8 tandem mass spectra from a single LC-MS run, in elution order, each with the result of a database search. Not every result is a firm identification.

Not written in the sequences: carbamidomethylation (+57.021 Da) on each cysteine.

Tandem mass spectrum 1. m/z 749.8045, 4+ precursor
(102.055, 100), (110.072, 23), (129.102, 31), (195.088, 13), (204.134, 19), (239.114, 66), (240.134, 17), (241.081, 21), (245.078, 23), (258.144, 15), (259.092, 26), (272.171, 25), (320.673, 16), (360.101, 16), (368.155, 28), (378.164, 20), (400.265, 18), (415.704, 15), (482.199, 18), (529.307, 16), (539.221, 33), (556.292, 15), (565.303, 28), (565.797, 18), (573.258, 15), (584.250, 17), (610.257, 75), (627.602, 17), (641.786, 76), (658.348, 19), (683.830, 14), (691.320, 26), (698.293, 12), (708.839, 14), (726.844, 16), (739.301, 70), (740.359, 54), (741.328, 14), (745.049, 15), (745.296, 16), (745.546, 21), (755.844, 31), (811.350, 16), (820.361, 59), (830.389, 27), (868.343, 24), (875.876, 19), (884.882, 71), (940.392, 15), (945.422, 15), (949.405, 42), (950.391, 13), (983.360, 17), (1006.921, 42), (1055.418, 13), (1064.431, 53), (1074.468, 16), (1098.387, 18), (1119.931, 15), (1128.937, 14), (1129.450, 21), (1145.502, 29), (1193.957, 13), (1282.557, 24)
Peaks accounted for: 272.171 y2 +PR | 400.265 y3 +K | 529.307 y4 +E | 658.348 y5 +E | 830.389 y7 +GD | 415.704 y7 2+ | 945.422 y8 +D | 1074.468 y9 +E | 1145.502 y10 +A | 573.258 y10 2+ | 1282.557 y11 +H | 641.786 y11 2+ | 691.320 y12 2+ +V | 755.844 y13 2+ +E | 820.361 y14 2+ +E | 884.882 y15 2+ +E | 949.405 y16 2+ +E | 1006.921 y17 2+ +D | 1064.431 y18 2+ +D | 1128.937 y19 2+ +E | 239.114 b2 +TH | 368.155 b3 +E | 482.199 b4 +N | 539.221 b5 +G | 610.257 b6 +A | 739.301 b7 +E | 868.343 b8 +E | 983.360 b9 +D | 1098.387 b10 +D | 320.673 y5-H2O 2+ | 811.350 y14-H2O 2+ | 875.876 y15-H2O 2+ | 940.392 y16-H2O 2+ | 1055.418 y18-H2O 2+ | 1119.931 y19-H2O 2+ | 745.049 prec-H2O 4+ | 745.296 prec-NH3 4+ | 240.134 int(EK-H2O) | 241.081 int(EE-H2O) | 245.078 int(ED) | 258.144 int(EK) | 259.092 int(EE) | 360.101 int(EDD) | 102.055 imm E | 110.072 imm H | 745.546 prec-NH3 4+ isotope
Best match: THENGAEEDDEEEEVHAEDGDEEKPR picked at isotope +1 - 0.99
Intensity explained: 80%
Residues whose order the peaks leave open: T1-H2, G20-D21, P25-R26

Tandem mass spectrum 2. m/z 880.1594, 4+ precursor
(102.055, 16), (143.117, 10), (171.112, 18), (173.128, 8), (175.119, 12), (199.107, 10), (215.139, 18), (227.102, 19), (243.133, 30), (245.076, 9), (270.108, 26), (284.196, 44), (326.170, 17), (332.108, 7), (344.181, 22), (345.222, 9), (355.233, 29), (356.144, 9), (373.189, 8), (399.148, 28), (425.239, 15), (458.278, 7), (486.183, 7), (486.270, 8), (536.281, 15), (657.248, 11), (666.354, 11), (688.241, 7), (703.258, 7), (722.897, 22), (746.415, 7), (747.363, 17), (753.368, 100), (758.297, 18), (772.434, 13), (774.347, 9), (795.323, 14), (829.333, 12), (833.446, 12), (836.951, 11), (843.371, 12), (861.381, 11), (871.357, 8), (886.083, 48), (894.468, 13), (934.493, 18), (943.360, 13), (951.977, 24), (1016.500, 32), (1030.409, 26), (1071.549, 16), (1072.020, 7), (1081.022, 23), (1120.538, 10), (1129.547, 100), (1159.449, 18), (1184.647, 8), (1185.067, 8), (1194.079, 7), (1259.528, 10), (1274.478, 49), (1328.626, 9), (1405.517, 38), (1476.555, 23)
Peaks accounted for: 746.415 y7 | 833.446 y8 +S | 934.493 y9 +T | 1071.549 y10 +H | 536.281 y10 2+ | 1184.647 y11 +L | 666.354 y12 2+ +F | 722.897 y13 2+ +L | 772.434 y14 2+ +V | 836.951 y15 2+ +E | 894.468 y16 2+ +D | 951.977 y17 2+ +D | 1016.500 y18 2+ +E | 1081.022 y19 2+ +E | 1129.547 y20 2+ +P | 753.368 y20 3+ | 1194.079 y21 2+ +E | 1328.626 y24 2+ +PGD | 886.083 y24 3+ | 243.133 b2 +LE | 344.181 b3 +T | 774.347 b7 | 861.381 b8 +S | 1259.528 b12 | 1072.020 y19-H2O 2+ | 1120.538 y20-H2O 2+ | 1185.067 y21-H2O 2+ | 326.170 b3-H2O | 425.239 b4-H2O | 843.371 b8-H2O | 215.139 a2 | 199.107 int(EP-CO) | 227.102 int(EP) | 245.076 int(ED) | 270.108 int(PGD) | 332.108 int(SED) | 356.144 int(EPE) | 399.148 int(PGDE) | 102.055 imm E
Best match: LETVSEDSPGDEPEEDDEVLFLHTSGTTSRPK picked at isotope +1 - 0.99
Intensity explained: 65%
Residues whose order the peaks leave open: L1-E2, V4-D7, P9-D11, G26-K32

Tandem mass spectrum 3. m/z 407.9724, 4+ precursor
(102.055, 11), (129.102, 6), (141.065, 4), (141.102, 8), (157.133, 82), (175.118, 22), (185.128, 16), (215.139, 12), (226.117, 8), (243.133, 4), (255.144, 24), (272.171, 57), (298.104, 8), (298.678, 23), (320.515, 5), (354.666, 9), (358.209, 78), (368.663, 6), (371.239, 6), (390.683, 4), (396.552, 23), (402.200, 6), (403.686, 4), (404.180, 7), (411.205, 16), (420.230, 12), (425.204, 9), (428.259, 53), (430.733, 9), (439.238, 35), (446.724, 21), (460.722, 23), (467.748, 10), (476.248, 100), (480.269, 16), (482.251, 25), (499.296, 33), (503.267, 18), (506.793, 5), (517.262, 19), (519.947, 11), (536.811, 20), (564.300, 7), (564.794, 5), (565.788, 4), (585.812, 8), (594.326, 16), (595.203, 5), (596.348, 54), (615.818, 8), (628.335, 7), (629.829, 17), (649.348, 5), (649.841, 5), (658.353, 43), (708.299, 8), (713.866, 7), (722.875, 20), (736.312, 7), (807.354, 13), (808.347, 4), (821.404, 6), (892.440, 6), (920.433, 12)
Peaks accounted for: 175.118 y1 +R | 272.171 y2 +P | 371.239 y3 +V | 428.259 y4 +G | 499.296 y5 +A | 596.348 y6 +P | 298.678 y6 2+ | 594.326 y11 2+ | 658.353 y13 2+ +GA | 722.875 y14 2+ +E | 185.128 b2 +AL | 595.203 b6 | 807.354 b8 +IV | 920.433 b9 +I | 255.144 y2-NH3 | 585.812 y11-NH3 2+ | 649.348 y13-H2O 2+ | 649.841 y13-NH3 2+ | 713.866 y14-H2O 2+ | 157.133 a2 | 892.440 a9 | 215.139 int(LE-CO) | 226.117 int(PAG) | 243.133 int(LE) | 102.055 imm E
Best match: ALEGADIVIIPAGVPR with a calcium ion in place of two protons (+37.947 Da); the site is not settled - 0.45; or ALEGADLVIIPAGVPR and a calcium ion in place of two protons (+37.947 Da), position not fixed by the fragments - 0.45
These differ only by I and L, which have the same mass.

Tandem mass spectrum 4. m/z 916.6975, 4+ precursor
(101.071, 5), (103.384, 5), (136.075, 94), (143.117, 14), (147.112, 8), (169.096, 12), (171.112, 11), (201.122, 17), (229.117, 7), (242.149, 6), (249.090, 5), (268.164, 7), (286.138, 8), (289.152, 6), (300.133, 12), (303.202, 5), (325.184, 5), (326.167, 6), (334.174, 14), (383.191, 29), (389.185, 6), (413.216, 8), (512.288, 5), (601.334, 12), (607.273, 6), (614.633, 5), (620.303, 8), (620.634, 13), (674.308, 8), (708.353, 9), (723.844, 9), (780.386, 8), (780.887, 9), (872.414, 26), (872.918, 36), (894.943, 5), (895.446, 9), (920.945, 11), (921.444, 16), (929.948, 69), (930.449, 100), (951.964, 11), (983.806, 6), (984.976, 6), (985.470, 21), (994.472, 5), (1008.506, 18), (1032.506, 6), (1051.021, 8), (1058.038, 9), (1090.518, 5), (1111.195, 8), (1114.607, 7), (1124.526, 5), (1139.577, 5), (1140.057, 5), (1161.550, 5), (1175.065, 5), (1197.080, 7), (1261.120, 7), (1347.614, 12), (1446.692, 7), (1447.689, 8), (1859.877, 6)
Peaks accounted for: 147.112 y1 +K | 303.202 y3 +GV | 895.446 y8 | 1032.506 y9 +H | 1161.550 y10 +E | 1347.614 y12 +GE | 674.308 y12 2+ | 1446.692 y13 +V | 723.844 y13 2+ | 780.386 y14 2+ +I | 929.948 y16 2+ +PW[Oxidation] | 620.303 y16 3+ | 171.112 b2 +GI | 334.174 b3 +Y | 601.334 b6 +PAV | 872.414 y15-H2O 2+ | 872.918 y15-NH3 2+ | 920.945 y16-H2O 2+ | 921.444 y16-NH3 2+ | 984.976 y17-H2O 2+ | 985.470 y17-NH3 2+ | 413.216 b4-H2O | 143.117 a2 | 169.096 int(PA) | 201.122 int(LD-CO) | 229.117 int(LD) | 242.149 int(LQ) | 249.090 int(TM[Oxidation]) | 268.164 int(PAV) | 286.138 int(AVD) | 300.133 int(PW[Oxidation]) | 326.167 int(DPL) | 383.191 int(PAVD) | 389.185 int(M[Oxidation]LQ) | 512.288 int(PW[Oxidation]IV) | 101.071 imm Q | 136.075 imm Y | 620.634 y16 3+ isotope | 780.887 y14 2+ isotope | 930.449 y16 2+ isotope | 1447.689 y13 isotope
Best match: GIYPAVDPLDSTSTM[Oxidation]LQPW[Oxidation]IVGEEHYETAQGVK - 0.35

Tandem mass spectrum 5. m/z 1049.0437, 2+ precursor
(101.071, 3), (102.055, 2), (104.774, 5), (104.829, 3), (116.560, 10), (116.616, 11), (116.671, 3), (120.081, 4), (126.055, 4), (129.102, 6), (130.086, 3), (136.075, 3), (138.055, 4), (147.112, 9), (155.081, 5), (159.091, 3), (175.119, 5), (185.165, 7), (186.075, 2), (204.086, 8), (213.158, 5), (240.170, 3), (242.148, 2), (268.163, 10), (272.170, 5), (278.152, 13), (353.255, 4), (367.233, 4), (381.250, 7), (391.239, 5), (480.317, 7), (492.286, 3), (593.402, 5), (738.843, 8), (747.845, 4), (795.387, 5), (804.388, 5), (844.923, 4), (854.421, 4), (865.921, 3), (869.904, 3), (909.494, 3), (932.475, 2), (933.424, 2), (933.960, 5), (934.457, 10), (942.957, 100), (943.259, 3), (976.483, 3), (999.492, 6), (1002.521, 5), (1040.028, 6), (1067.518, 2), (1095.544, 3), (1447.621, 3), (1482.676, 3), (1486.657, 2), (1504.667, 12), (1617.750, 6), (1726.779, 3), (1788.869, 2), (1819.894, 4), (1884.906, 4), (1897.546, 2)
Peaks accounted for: 147.112 y1 +K | 278.152 y2 +M | 391.239 y3 +L | 492.286 y4 +T | 1095.544 y10 | 1504.667 y15 | 1617.750 y16 +I | 865.921 y17 2+ +L | 1884.906 y19 +PG | 942.957 y19 2+ | 999.492 y20 2+ +L | 213.158 b2 +VL | 367.233 b4 +PG | 480.317 b5 +L | 593.402 b6 +I | 1002.521 b11 | 1819.894 b19 | 129.102 y1-H2O | 130.086 y1-NH3 | 1486.657 y15-H2O | 933.960 y19-H2O 2+ | 934.457 y19-NH3 2+ | 185.165 a2 | 1040.028 prec-H2O 2+ | 155.081 int(PG) | 268.163 int(LPG) | 381.250 int(LPGL)
Best match: VLPGLIGGSADLASSNMTLMK with a sodium ion in place of a proton (+21.982 Da); the site is not settled - 0.90

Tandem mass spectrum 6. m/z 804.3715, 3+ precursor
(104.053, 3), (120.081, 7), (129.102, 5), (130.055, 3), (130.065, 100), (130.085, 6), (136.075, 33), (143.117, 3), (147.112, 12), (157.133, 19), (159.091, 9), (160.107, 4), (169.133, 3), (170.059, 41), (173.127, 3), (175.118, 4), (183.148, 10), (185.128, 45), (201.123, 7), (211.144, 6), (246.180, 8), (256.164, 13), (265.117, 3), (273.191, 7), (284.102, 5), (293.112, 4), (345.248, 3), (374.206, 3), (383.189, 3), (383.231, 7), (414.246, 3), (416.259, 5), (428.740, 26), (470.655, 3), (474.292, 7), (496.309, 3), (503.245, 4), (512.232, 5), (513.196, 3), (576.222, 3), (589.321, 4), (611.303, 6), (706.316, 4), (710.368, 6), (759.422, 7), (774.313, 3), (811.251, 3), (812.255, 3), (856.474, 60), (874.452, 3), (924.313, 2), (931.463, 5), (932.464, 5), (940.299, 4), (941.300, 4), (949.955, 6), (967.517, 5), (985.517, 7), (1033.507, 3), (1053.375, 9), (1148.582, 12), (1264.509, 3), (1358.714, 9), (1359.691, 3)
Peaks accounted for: 147.112 y1 +K | 246.180 y2 +V | 345.248 y3 +V | 173.127 y3 2+ | 474.292 y4 +E | 589.321 y5 +D | 759.422 y7 +GL | 856.474 y8 +P | 428.740 y8 2+ | 985.517 y9 +E | 1148.582 y10 +Y | 1358.714 y12 +PI | 185.128 b2 +IA | 256.164 b3 +A | 811.251 b7 | 940.299 b8 +E | 1053.375 b9 +L | 129.102 y1-H2O | 130.085 y1-NH3 | 157.133 a2 | 183.148 int(LP-CO) | 211.144 int(LP) | 265.117 int(YE-CO) | 293.112 int(YE) | 374.206 int(PIY) | 383.189 int(PGLD) | 503.245 int(PIYE) | 512.232 int(PGLDE) | 611.303 int(PGLDEV) | 136.075 imm Y | 159.091 imm W | 941.300 b8 isotope
Best match: IAAWNSDELPIYEPGLDEVVK and an iron(III) ion in place of three protons (+52.911 Da), position not fixed by the fragments - 0.90

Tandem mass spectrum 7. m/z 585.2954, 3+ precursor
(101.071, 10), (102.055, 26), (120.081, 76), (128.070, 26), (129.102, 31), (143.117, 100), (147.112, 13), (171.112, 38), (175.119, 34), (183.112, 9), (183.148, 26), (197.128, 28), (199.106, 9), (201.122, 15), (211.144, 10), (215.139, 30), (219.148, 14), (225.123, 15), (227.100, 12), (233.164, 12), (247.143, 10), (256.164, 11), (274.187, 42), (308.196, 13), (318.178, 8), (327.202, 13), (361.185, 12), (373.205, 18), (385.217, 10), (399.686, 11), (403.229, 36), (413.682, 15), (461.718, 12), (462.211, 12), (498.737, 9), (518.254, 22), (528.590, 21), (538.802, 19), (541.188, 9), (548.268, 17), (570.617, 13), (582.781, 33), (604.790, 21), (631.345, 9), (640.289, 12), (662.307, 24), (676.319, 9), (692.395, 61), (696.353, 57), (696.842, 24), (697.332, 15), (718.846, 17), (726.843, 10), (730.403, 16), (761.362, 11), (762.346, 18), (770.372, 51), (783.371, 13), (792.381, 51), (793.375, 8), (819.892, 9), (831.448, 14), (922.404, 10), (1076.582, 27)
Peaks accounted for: 175.119 y1 +R | 274.187 y2 +V | 403.229 y3 +E | 518.254 y4 +D | 631.345 y5 +I | 730.403 y6 +V | 831.448 y7 +T | 662.307 y11 2+ | 718.846 y12 2+ +L | 792.381 y13 2+ +F | 528.590 y13 3+ | 171.112 b2 +AV | 318.178 b3 +F | 697.332 b6 +LD[Cation:Ca]L | 385.217 y3-H2O | 783.371 y13-H2O 2+ | 143.117 a2 | 102.055 imm E | 120.081 imm F
Best match: AVFLDLEPTVIDEVR plus a calcium ion in place of two protons (+37.947 Da), site not determined - 0.90

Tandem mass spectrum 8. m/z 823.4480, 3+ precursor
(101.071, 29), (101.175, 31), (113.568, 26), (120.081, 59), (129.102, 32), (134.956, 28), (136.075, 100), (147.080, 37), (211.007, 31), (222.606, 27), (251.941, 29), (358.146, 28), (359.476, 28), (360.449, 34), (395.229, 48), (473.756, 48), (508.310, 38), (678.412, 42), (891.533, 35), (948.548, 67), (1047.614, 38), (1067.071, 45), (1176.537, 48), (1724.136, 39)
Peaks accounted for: 395.229 y3 +FTK | 508.310 y4 +I | 678.412 y6 +GL | 891.533 y8 +NV | 948.548 y9 +G | 1047.614 y10 +V | 129.102 y1-H2O | 1176.537 b11-H2O | 120.081 imm F | 136.075 imm Y
Best match: TGNDAYLNLMTLLVGNVGLIFTK picked at isotope +1 - 0.90
Intensity explained: 52%
Residues whose order the peaks leave open: T1-L13, N16-V17, G18-L19, F21-K23

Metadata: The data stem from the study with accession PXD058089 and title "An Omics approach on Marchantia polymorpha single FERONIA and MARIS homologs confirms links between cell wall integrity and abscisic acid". Biological source: Marchantia polymorpha. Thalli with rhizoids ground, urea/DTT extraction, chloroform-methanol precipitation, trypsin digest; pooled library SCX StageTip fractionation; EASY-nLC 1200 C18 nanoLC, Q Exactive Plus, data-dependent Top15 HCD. Recorded for this sample: run type: fraction series; material: thallus with rhizoids; pooled conditions: Tak-1, Tak-2, Mpfer-1, Mpmri-1; extract: strong cation exchange fractionation; fraction: SCX fraction 6. The protease used was trypsin. Spectra were recorded on Q Exactive Plus using HCD fragmentation.